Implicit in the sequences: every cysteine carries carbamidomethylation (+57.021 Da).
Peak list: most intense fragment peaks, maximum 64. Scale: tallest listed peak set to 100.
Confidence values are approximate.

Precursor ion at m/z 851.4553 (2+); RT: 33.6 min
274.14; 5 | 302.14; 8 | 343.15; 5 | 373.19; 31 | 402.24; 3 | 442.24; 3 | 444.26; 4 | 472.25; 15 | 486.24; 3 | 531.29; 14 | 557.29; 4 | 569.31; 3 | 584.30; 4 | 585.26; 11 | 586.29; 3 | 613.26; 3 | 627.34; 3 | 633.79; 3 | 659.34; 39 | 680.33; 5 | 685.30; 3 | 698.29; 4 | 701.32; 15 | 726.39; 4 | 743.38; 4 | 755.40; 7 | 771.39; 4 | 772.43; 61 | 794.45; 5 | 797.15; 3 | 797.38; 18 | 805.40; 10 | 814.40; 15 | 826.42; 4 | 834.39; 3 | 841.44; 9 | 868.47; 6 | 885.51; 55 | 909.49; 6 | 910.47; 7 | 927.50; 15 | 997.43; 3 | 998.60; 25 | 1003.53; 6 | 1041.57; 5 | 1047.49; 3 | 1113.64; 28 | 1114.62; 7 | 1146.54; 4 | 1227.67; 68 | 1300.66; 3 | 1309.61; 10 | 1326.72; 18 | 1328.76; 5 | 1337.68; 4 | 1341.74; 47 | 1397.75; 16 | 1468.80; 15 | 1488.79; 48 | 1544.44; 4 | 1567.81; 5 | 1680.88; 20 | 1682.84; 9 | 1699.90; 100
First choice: NVFPLQVVNESQSLK
Match confidence: 50%
Runners-up: none of these, 50%
Precursor neutral mass: 1700.896 Da
Peak identities: y7 at 805.40; y9 at 1003.53; y12 at 1341.74; y13 at 1488.79; y10-H2O(2+) at 557.29; y11-NH3 at 1227.67; b12-H2O at 1337.68

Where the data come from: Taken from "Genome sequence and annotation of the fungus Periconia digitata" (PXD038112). The sample was obtained from Periconia digitata. Conditions of this sample: strain: Y3 (CNCM I-4278); material: mycelium. Cleavage enzyme: trypsin. The mass spectrometer was timsTOF Pro.